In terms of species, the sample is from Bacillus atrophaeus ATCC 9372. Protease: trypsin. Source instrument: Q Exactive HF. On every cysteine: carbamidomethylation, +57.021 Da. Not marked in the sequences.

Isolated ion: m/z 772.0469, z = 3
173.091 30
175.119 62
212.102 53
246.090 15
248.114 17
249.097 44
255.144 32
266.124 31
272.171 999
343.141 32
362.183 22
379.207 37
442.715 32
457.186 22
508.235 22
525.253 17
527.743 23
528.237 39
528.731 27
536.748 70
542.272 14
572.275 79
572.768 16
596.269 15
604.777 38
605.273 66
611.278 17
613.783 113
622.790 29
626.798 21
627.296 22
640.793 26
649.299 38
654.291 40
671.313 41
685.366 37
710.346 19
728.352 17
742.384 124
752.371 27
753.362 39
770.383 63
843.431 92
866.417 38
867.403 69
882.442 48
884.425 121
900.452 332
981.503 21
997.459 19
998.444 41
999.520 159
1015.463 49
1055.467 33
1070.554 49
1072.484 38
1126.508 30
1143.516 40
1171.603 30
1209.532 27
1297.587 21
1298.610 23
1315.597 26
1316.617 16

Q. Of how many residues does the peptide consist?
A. The peptide is 22 residues long.

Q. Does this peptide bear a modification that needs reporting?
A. No.

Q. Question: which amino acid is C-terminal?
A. Arginine [R].

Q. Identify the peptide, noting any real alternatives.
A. QHLYEVNMGATAVGTGLNADPR
Reliability: very strong, 99%

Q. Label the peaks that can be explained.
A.
173.09: int(AT)
175.12: y1
246.09: int(NM)
248.11: b2-H2O
249.10: b2-NH3
255.14: y2-NH3
266.12: b2
272.17: y2
362.18: b3-NH3
379.21: b3
442.72: b7²⁺
508.24: b8²⁺
527.74: b9-H2O²⁺
528.24: b9-NH3²⁺
536.75: b9²⁺
542.27: b4
572.28: y5
613.78: b11-H2O²⁺
622.79: b11²⁺
649.30: b12-H2O²⁺
654.29: b5-NH3
671.31: b5
685.37: y6
742.38: y7
752.37: b6-H2O
753.36: b6-NH3
770.38: b6
843.43: y8
866.42: b7-H2O
867.40: b7-NH3
882.44: y9-H2O
884.43: b7
900.45: y9
981.50: y10-H2O
997.46: b8-H2O
998.44: b8-NH3
999.52: y10
1015.46: b8
1055.47: b9-NH3
1070.55: y11
1072.48: b9
1126.51: b10-NH3
1143.52: b10
1171.60: y12
1297.59: b12-H2O
1315.60: b12